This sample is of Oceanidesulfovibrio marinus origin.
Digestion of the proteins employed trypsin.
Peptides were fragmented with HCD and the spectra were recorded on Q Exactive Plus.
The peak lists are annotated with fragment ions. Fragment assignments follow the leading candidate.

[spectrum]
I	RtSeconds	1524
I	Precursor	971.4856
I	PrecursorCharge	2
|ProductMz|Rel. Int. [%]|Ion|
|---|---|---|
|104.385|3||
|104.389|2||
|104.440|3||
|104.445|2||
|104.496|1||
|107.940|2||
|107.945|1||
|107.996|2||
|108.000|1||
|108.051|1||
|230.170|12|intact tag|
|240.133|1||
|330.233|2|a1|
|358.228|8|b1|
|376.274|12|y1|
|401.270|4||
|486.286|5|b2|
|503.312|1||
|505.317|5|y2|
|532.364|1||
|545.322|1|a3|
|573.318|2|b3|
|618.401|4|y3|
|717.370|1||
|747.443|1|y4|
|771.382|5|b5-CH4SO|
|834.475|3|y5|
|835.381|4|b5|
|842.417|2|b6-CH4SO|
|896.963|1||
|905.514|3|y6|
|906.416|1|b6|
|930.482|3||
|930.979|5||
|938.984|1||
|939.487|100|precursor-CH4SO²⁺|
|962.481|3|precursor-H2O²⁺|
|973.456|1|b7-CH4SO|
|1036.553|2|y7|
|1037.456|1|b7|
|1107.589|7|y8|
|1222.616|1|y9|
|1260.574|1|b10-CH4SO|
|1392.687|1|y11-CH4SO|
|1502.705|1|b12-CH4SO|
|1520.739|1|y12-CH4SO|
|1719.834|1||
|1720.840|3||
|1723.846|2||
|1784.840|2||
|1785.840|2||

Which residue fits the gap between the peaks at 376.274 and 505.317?
The match is glutamate (E): gap 129.043, residue mass 129.043.

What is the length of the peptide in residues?
Residue count: 13.

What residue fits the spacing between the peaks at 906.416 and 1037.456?
Delta = 131.040; match: methionine (M) (residue mass 131.040).

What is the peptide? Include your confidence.
[+229.1629]-QQSM[+15.9949]DAMASEIEK[+229.1629]
Estimated confidence: 0.99